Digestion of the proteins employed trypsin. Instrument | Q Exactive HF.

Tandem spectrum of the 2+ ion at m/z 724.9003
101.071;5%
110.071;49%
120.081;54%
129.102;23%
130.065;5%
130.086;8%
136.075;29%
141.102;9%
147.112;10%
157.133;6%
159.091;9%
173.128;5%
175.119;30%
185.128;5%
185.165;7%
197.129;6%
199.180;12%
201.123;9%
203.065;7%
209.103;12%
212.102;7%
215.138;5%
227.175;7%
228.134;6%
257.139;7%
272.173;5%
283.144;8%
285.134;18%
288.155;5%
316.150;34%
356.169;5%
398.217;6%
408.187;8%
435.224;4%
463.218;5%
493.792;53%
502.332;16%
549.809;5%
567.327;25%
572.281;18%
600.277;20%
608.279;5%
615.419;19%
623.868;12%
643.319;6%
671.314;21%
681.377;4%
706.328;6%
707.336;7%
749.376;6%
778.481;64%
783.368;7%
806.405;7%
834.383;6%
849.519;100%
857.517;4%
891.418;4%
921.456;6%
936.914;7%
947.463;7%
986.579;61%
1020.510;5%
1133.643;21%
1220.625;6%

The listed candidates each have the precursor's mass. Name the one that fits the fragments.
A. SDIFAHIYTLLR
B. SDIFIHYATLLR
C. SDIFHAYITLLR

C; SDIFHAYITLLR.

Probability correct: 99%
Assignments: [(175.12, "y1"), (502.33, "y4"), (615.42, "y5"), (778.48, "y6"), (849.52, "y7"), (986.58, "y8"), (493.79, "y8^2"), (1133.64, "y9"), (567.33, "y9^2"), (623.87, "y10^2"), (681.38, "y11^2"), (203.07, "b2"), (316.15, "b3"), (463.22, "b4"), (600.28, "b5"), (671.31, "b6"), (834.38, "b7"), (947.46, "b8"), (288.16, "a3"), (435.22, "a4"), (572.28, "a5"), (643.32, "a6"), (197.13, "internal IT-18"), (199.18, "internal LL-28"), (209.10, "internal HA"), (215.14, "internal IT"), (227.18, "internal LL"), (257.14, "internal FH-28"), (285.13, "internal FH"), (356.17, "internal FHA"), (398.22, "internal IFH"), (110.07, "imm H"), (120.08, "imm F"), (136.08, "imm Y")]